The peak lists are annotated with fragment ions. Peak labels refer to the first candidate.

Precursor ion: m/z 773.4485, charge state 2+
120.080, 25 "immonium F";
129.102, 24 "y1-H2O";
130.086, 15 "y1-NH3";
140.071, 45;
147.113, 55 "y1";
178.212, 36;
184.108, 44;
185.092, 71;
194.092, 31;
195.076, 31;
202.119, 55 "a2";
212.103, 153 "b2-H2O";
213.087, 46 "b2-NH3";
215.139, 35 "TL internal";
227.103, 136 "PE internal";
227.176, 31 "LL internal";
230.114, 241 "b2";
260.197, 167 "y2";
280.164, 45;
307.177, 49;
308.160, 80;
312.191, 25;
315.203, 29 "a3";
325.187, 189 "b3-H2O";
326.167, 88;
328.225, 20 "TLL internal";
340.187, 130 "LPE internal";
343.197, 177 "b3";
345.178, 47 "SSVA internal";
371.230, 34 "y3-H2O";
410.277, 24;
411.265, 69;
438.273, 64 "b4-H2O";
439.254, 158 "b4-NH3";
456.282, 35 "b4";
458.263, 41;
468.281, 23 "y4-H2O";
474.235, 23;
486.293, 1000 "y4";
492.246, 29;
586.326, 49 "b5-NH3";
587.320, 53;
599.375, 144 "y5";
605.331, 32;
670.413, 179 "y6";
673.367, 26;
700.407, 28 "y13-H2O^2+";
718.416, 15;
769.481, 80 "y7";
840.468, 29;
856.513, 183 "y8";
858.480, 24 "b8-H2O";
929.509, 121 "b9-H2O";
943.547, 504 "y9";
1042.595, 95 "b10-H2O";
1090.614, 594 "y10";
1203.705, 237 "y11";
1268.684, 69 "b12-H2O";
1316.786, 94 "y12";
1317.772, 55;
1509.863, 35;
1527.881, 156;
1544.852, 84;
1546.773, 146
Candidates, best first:
  QTLLFSSVALPEIK - tentative, 60%
  QTLIFSSVALPEIK - tentative, 40%
The sequence fits with Ile and with Leu.

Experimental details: The study covers Spodoptera frugiperda and Trichoplusia ni. Experimental condition: strain: High Five; material: cells; extract: tryptic peptides, high pH reversed-phase prefractionated; method: MaxQuant Andromeda peak list, HCD FTMS. Cleaved with trypsin. Fragment m/z values are singly charged equivalents where a charge could be assigned, and as recorded otherwise.